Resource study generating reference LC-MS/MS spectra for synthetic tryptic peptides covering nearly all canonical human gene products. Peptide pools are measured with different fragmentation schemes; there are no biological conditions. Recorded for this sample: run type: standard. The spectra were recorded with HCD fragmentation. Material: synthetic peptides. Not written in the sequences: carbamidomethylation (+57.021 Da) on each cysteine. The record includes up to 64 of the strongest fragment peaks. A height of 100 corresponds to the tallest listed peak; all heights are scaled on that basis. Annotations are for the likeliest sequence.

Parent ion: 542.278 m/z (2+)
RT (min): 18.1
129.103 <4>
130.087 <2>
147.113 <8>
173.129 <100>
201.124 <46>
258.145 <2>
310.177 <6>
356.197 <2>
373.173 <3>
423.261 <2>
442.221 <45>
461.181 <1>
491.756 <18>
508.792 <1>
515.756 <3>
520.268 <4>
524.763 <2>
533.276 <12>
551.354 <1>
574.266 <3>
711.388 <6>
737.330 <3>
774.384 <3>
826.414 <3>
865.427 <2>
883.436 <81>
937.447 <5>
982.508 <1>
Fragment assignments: 147.11 -> y1 +K | 310.18 -> y2 +Y | 423.26 -> y3 +L | 551.35 -> y4 +K | 711.39 -> y5 +C | 356.20 -> y5(2+) | 826.41 -> y6 +D | 883.44 -> y7 +G | 442.22 -> y7(2+) | 982.51 -> y8 +V | 491.76 -> y8(2+) | 201.12 -> b2 +TV | 258.15 -> b3 +G | 373.17 -> b4 +D | 774.38 -> b7 +CKL | 937.45 -> b8 +Y | 129.10 -> y1-H2O | 130.09 -> y1-NH3 | 865.43 -> y7-H2O | 173.13 -> a2 | 533.28 -> precursor-H2O(2+) | 461.18 -> internal GDCK
Putative IDs: {"TVGDCKLYK": 0.99}
PTMs: only the fixed ones
Molecular formula: C47H78N12O15S
Calculated mass: 1082.5430 Da
Explained intensity: 95%
Order taken from the database: none